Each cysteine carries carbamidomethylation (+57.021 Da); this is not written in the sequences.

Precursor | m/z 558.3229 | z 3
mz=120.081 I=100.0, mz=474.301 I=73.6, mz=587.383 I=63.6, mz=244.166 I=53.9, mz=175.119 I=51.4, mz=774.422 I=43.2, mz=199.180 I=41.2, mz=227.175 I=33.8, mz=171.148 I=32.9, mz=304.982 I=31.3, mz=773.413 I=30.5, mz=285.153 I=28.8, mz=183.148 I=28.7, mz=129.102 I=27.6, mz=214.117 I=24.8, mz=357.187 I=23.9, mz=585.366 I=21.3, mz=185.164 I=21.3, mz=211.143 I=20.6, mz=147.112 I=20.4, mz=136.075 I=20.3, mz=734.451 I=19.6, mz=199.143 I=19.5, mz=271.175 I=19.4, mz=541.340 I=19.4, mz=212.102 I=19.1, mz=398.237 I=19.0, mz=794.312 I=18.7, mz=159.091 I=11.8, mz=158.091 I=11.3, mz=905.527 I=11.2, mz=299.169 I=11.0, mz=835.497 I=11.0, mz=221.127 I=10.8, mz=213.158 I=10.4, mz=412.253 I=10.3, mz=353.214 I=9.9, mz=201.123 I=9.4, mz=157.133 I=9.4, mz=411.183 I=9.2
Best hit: VNALLPTETFISVIR [99%]
PTMs: none; Molecular formula: C77H129N19O22; Theoretical neutral mass: 1671.9560 Da; Precursor error: -5.4 ppm; Bond coverage: 8 of 14; From protein: HEAT repeat-containing protein 1 (Heatr1, G3X9B1); Location: 1590-1604; Neutral mass: 1671.947 Da; Residues the ladder does not order: V1-N2, L5-E8, S12-I14
Ion assignments: 120.081 is immonium F; 158.091 is y1-NH3; 175.119 is y1; 183.148 is LP-CO internal; 185.164 is VI-CO internal; 199.180 is LL-CO internal; 201.123 is IS internal; 211.143 is LP internal; 213.158 is VI internal; 214.117 is b2; 227.175 is LL internal; 271.175 is y2-NH3; 285.153 is b3; 299.169 is NAL internal; 398.237 is b4; 412.253 is NALL internal; 474.301 is y4; 587.383 is y5; 734.451 is y6; 835.497 is y7

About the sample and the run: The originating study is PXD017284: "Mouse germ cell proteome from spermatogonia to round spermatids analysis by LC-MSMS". Organism: Mus musculus. The protease used was trypsin. Acquisition: HCD on Q Exactive HF.